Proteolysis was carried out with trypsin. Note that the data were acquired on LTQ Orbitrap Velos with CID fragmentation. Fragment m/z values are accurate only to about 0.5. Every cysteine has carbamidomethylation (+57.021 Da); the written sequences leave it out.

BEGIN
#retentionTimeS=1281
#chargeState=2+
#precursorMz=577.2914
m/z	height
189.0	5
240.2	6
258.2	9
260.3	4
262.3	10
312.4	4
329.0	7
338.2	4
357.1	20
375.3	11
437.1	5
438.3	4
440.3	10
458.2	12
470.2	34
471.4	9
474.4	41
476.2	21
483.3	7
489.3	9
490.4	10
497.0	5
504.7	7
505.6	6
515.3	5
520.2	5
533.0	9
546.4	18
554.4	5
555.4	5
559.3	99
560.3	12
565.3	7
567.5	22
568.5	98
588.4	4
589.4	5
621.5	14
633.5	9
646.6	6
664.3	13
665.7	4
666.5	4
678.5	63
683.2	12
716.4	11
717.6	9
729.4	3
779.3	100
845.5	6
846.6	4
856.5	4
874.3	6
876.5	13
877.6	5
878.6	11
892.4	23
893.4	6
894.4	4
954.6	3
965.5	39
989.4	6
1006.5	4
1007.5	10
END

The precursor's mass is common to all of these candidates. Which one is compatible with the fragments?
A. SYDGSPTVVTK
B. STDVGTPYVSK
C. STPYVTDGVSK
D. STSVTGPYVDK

D, which is STSVTGPYVDK. In terms of matched b and y ions, the counts are 1 for A, 4 for B, 5 for C and 13 for D.

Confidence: very strong
Annotation: [(189.0, "b2"), (258.2, "b3-H2O"), (262.3, "y2"), (357.1, "b4-H2O"), (375.3, "b4"), (458.2, "b5-H2O"), (474.4, "y9-H2O²⁺"), (476.2, "b5"), (515.3, "b6-H2O"), (568.5, "precursor-H2O²⁺"), (621.5, "y5"), (678.5, "y6"), (779.3, "y7"), (878.6, "y8"), (892.4, "b9"), (893.4, "b9 M+1"), (965.5, "y9"), (989.4, "b10-H2O"), (1007.5, "b10")]